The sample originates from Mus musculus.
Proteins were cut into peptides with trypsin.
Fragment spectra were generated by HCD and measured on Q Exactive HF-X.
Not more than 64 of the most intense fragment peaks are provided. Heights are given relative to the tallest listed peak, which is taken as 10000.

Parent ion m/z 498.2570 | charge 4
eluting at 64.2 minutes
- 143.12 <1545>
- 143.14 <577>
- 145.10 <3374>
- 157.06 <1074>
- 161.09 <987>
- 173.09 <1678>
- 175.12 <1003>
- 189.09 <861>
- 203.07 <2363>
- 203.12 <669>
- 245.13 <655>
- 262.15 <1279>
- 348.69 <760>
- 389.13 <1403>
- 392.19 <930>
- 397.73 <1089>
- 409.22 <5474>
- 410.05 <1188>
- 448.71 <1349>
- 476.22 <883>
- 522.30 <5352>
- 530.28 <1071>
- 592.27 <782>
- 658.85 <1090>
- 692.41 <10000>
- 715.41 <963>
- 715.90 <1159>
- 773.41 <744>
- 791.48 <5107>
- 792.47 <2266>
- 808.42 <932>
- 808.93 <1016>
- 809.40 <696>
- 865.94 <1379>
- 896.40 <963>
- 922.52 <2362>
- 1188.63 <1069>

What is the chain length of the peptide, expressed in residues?
Residues: 18.

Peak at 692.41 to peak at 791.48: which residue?
The gap comes to 99.07. The residue that fits is valine (V), residue mass 99.07.

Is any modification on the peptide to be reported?
None.

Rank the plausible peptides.
ATSDADLKEHMVGIIFSR
Conf.: secure

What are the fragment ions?
145.10: a2
161.09: TS-CO internal
173.09: b2
175.12: y1
189.09: TS internal
203.07: SD internal
245.13: y2-NH3
262.15: y2
392.19: y3-NH3
409.22: y3
522.30: y4
530.28: y9^2
658.85: y11^2
692.41: y6
715.41: y12^2
715.90: y12^2 M+1
791.48: y7
808.42: y14^2
808.93: y14^2 M+1
865.94: y15^2
922.52: y8
1188.63: y10

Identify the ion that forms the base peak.
m/z 692.41 = y6; the last 6 residues (GIIFSR), charge 1+.

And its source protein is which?
E3 ubiquitin-protein ligase MYCBP2 (Mycbp2, Q7TPH6), residues 4013 to 4030.

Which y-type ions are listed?
y1, y2, y3, y4, y6, y7, y8, y9, y10, y11, y12, y14 and y15.